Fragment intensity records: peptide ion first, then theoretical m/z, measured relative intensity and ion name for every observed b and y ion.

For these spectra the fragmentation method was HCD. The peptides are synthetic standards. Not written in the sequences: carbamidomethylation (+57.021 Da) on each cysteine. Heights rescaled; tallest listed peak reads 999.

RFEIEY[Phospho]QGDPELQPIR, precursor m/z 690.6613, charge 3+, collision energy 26
pk 175.119 90 "y1"
pk 304.177 20 "b2"
pk 385.256 340 "y3"
pk 426.751 999 "y7^2"
pk 433.219 70 "b3"
pk 459.691 130 "b6^2"
pk 484.264 40 "y8^2"
pk 513.314 170 "y4"
pk 523.721 10 "b7^2"
pk 546.303 180 "b4"
pk 552.232 60 "b8^2"
pk 609.745 40 "b9^2"
pk 626.398 220 "y5"
pk 658.271 20 "b10^2"
pk 675.346 400 "b5"
pk 722.793 30 "b11^2"
pk 755.441 100 "y6"
pk 852.494 669 "y7"
pk 918.376 170 "b6"
pk 967.521 50 "y8"
pk 1024.542 120 "y9"
pk 1046.434 70 "b7"
pk 1103.456 60 "b8"
pk 1218.483 599 "b9"
pk 1444.578 40 "b11"

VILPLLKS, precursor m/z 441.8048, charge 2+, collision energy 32
pk 106.050 20 "y1"
pk 213.160 999 "b2"
pk 234.145 330 "y2"
pk 279.186 260 "y5^2"
pk 326.244 40 "b3"
pk 335.729 50 "y6^2"
pk 347.229 270 "y3"
pk 423.297 20 "b4"
pk 460.313 100 "y4"
pk 536.381 10 "b5"
pk 557.366 879 "y5"
pk 670.450 549 "y6"
pk 783.534 70 "y7"

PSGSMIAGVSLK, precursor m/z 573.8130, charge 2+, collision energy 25
pk 147.113 143 "y1"
pk 185.092 500 "b2"
pk 242.114 71 "b3"
pk 329.146 214 "b4"
pk 347.229 214 "y3"
pk 460.186 143 "b5"
pk 503.319 214 "y5"
pk 644.307 71 "b7"
pk 687.440 428 "y7"
pk 800.397 143 "b9"
pk 818.480 285 "y8"
pk 905.512 214 "y9"
pk 962.534 999 "y10"
pk 1049.566 999 "y11"

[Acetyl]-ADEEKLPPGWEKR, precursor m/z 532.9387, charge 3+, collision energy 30
pk 175.119 130 "y1"
pk 229.082 140 "b2"
pk 303.214 200 "y2"
pk 309.672 70 "y4^2"
pk 338.182 10 "y5^2"
pk 358.124 120 "b3"
pk 386.709 220 "y6^2"
pk 413.203 20 "b7^2"
pk 432.257 150 "y3"
pk 435.235 999 "y7^2"
pk 487.167 190 "b4"
pk 491.777 70 "y8^2"
pk 555.825 90 "y9^2"
pk 618.336 150 "y4"
pk 620.346 160 "y10^2"
pk 675.357 440 "y5"
pk 684.867 100 "y11^2"
pk 728.346 709 "b6"
pk 742.381 290 "y12^2"
pk 772.410 829 "y6"
pk 825.399 50 "b7"
pk 869.463 599 "y7"
pk 979.473 40 "b9"
pk 982.547 60 "y8"

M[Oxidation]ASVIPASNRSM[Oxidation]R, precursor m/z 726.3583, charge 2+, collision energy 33
pk 175.119 702 "y1"
pk 219.080 999 "b2"
pk 306.112 281 "b3"
pk 405.180 578 "b4"
pk 409.186 156 "y3"
pk 467.730 593 "y8^2"
pk 518.264 265 "b5"
pk 617.322 250 "y11^2"
pk 652.841 312 "y12^2"
pk 934.452 937 "y8"
pk 1047.536 140 "y9"
pk 1277.598 187 "b12"

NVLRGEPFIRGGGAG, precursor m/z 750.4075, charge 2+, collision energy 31
pk 214.119 430 "b2"
pk 318.141 80 "y5"
pk 327.203 120 "b3"
pk 474.242 140 "y6"
pk 483.304 200 "b4"
pk 587.326 180 "y7"
pk 591.841 599 "b10^2"
pk 643.852 90 "y13^2"
pk 669.368 799 "b6"
pk 712.891 210 "b14^2"
pk 831.447 999 "y9"
pk 913.489 190 "b8"
pk 1017.511 589 "y11"
pk 1026.573 270 "b9"

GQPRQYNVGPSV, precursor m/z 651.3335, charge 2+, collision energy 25
pk 186.087 260 "b2"
pk 205.118 70 "y2"
pk 302.171 739 "y3"
pk 359.193 789 "y4"
pk 458.261 260 "y5"
pk 500.752 140 "b9^2"
pk 558.793 360 "y10^2"
pk 572.304 70 "y6"
pk 592.794 140 "b11^2"
pk 730.363 140 "b6"
pk 844.406 240 "b7"
pk 943.474 999 "b8"
pk 1000.496 789 "b9"
pk 1116.580 350 "y10"

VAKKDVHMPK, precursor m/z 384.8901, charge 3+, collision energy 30
pk 147.113 190 "y1"
pk 171.113 250 "b2"
pk 244.166 999 "y2"
pk 256.636 270 "y4^2"
pk 271.668 40 "b5^2"
pk 306.170 370 "y5^2"
pk 363.684 30 "y6^2"
pk 375.206 290 "y3"
pk 389.732 130 "b7^2"
pk 427.731 240 "y7^2"
pk 455.252 130 "b8^2"
pk 491.779 320 "y8^2"
pk 503.779 30 "b9^2"
pk 512.265 150 "y4"
pk 527.297 679 "y9^2"
pk 542.330 250 "b5"
pk 726.360 220 "y6"
pk 854.455 310 "y7"
pk 909.497 30 "b8"

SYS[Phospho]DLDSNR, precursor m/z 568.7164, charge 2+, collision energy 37
pk 175.119 390 "y1"
pk 251.103 380 "b2"
pk 289.162 70 "y2"
pk 376.194 949 "y3"
pk 491.221 999 "y4"
pk 604.305 899 "y5"
pk 719.332 460 "y6"
pk 886.330 100 "y7"